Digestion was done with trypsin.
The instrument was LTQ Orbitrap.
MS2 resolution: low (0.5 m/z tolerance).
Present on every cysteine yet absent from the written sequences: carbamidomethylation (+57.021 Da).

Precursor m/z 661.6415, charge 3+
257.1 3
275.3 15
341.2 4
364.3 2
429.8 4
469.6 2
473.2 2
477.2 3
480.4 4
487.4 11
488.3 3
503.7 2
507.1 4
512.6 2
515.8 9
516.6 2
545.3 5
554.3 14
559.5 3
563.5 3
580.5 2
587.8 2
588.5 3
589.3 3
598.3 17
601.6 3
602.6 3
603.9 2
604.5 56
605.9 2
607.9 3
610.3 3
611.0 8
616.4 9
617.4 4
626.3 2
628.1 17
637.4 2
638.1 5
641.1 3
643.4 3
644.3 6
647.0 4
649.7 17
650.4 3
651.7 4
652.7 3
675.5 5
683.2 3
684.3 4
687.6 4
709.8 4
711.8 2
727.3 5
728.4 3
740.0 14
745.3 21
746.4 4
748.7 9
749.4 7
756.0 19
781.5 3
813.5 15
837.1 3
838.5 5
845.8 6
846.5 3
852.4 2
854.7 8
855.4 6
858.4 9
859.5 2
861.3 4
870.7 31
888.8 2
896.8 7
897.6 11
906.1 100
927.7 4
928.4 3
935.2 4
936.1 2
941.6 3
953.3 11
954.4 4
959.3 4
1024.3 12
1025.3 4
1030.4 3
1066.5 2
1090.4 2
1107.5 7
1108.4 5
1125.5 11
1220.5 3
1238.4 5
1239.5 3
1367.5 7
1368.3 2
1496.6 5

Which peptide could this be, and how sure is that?
TAANDHVEDATLEEPDKK (confidence 99%)

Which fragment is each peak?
{"906.1": "y16++", "604.5": "y16+++", "870.7": "y15++", "745.3": "y6", "756.0": "y13++", "598.3": "y5-H2O", "628.1": "y17+++", "275.3": "y2", "813.5": "y14++", "554.3": "b11-H2O++", "740.0": "b14-H2O++", "1024.3": "b10", "487.4": "y4", "1125.5": "b11", "953.3": "b9", "748.7": "b14++", "515.8": "y9++", "616.4": "y5", "858.4": "y7", "854.7": "b16++", "1367.5": "b13", "1238.4": "b12", "727.3": "y6-H2O", "1496.6": "b14", "838.5": "b8", "746.4": "y6 isotope", "684.3": "b13++", "954.4": "b9 isotope", "687.6": "y12++", "1025.3": "b10 isotope", "617.4": "y5 isotope", "488.3": "y4 isotope", "610.3": "b6", "1030.4": "y9", "1239.5": "b12 isotope", "477.2": "b9++", "473.2": "b5", "1368.3": "b13 isotope", "859.5": "y7 isotope"}

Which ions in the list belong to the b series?
b5, b6, b8, b9, b10, b11, b12, b13, b14 and b16.

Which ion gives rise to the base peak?
The ion observed at m/z 906.1 is y16++. It represents the last 16 residues (ANDHVEDATLEEPDKK), charge 2+.

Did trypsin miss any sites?
No cut occurred after K17, so the count is 1.

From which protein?
PWWP domain-containing protein (OsJ_18835, B9FJJ1), residues 1187 to 1204; it is shared, with other genes numbering 1.